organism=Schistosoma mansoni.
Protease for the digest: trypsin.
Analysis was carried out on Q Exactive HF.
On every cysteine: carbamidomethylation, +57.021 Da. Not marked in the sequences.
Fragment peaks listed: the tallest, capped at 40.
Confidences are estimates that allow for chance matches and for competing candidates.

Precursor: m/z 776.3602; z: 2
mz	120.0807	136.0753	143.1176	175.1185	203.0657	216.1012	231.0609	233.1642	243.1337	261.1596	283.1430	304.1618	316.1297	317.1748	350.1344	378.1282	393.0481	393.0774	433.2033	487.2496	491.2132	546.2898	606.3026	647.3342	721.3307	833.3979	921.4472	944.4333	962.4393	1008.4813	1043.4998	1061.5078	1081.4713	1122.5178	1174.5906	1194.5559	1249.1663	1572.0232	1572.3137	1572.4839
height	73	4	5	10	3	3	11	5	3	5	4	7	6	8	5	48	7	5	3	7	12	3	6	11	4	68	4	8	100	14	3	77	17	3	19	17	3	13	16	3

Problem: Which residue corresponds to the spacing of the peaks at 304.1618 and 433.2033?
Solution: gap=129.0415; residue=glutamate (E); residue mass=129.0426

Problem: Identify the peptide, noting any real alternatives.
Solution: DDFLVEGETLEER [almost certain]

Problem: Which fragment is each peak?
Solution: 175.1185 [y1 +R] | 304.1618 [y2 +E] | 433.2033 [y3 +E] | 546.2898 [y4 +L] | 647.3342 [y5 +T] | 833.3979 [y7 +GE] | 962.4393 [y8 +E] | 1061.5078 [y9 +V] | 1174.5906 [y10 +L] | 231.0609 [b2 +DD] | 378.1282 [b3 +F] | 491.2132 [b4 +L] | 944.4333 [y8-H2O] | 1043.4998 [y9-H2O] | 203.0657 [a2] | 350.1344 [a3] | 233.1642 [FL-CO internal] | 243.1337 [LE internal] | 261.1596 [FL internal] | 120.0807 [immonium F]

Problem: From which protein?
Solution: Fimbrin (FM, Q26574), residues 382 to 394 (shared; other genes: 1).

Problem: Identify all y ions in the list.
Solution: y1, y2, y3, y4, y5, y7, y8, y9 and y10.

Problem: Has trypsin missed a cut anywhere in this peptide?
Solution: No, none.

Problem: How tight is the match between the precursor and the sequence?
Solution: Theoretical m/z = 776.3623, thus error = -2.7 ppm.